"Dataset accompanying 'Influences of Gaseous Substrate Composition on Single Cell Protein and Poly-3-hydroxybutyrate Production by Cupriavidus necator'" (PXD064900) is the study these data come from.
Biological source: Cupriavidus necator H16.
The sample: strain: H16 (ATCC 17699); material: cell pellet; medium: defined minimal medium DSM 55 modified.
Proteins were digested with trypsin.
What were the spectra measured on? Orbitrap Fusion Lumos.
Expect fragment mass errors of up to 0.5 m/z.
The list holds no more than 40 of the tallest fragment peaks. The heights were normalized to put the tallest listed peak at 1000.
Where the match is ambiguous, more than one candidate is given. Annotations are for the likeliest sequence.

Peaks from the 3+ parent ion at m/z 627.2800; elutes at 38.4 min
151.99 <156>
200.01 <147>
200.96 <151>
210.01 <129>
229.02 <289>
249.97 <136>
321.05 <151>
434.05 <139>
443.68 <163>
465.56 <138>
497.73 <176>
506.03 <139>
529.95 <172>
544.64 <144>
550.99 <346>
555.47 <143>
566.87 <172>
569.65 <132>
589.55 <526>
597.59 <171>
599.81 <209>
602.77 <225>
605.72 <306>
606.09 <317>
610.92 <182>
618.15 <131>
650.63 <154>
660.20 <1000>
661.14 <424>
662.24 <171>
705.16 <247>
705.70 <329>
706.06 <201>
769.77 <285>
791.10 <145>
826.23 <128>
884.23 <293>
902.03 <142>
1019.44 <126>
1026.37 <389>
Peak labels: y6 = 660.20; y17+++ = 589.55; y6 isotope = 661.14; y13++ = 705.70; y8 = 884.23; b2 = 229.02; y14++ = 769.77; b12++ = 610.92; a2 = 200.96; y4 = 506.03; y3++ = 210.01; y16++ = 826.23
Matches:
1. LDGGKSGM(+15.99)FSSHPGSEDR (0.90)
Calculated mass: 1878.8166 Da | Intensity explained: 42% | Bond coverage: 8 of 17 | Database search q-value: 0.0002 | Observed mass: 1878.818 Da | Order taken from the database: S6-S10, S11-H12, P13-G14, E16-R18